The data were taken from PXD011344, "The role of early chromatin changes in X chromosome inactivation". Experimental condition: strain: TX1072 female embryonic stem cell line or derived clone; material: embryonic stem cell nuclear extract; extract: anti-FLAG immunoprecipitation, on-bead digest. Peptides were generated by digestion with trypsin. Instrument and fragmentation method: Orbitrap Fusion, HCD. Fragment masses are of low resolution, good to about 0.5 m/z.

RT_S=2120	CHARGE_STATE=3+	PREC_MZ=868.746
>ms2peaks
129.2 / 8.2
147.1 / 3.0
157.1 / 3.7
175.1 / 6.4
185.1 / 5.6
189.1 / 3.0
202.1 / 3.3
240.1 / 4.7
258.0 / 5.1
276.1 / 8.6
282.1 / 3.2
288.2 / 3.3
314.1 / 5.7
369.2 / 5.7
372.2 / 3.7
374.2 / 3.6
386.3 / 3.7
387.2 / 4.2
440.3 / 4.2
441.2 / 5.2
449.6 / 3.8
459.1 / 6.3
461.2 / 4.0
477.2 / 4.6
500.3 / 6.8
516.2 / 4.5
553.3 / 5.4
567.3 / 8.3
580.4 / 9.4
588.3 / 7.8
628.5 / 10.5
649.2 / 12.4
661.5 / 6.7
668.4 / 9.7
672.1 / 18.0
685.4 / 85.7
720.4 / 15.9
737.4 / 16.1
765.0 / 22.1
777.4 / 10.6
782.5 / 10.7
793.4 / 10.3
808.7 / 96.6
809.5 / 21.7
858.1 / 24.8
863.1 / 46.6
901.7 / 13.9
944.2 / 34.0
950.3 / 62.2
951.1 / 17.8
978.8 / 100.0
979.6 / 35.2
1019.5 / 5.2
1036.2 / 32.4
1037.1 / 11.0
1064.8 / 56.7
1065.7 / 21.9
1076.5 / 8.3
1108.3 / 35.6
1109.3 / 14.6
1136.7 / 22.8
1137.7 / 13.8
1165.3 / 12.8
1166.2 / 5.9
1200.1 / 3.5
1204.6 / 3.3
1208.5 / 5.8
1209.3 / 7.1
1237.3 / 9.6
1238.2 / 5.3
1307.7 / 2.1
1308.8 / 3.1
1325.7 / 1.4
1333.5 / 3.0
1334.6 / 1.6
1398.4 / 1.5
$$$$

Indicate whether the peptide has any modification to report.
Negative.

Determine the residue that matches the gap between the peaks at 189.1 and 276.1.
Between the peaks lies a gap of 87.0, matching serine (S), for which the residue mass is 87.0.

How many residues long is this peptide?
The peptide has 27 residues.

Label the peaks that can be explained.
978.8 y19++, 808.7 y15++, 950.3 y18++, 1064.8 y21++, 863.1 p-H2O+++, 1108.3 y22++, 1036.2 y20++, 858.1 y16++, 1136.7 y23++ or b24++, 765.0 y14++, 672.1 y13++, 901.7 y17++, 1165.3 y24++, 649.2 b8, 777.4 y24+++, 628.5 y12++ or y7-NH3, 1237.3 y26++, 276.1 b3, 1076.5 b13, 500.3 y10++, 175.1 y1, 459.1 b6-H2O, 1208.5 y25++, 258.0 b3-H2O, 477.2 b6, 516.2 b7-H2O, 157.1 y1-H2O, 189.1 b2

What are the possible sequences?
MGSGGSGDGPSVSWSQQTRPAAAVTGR (0.98)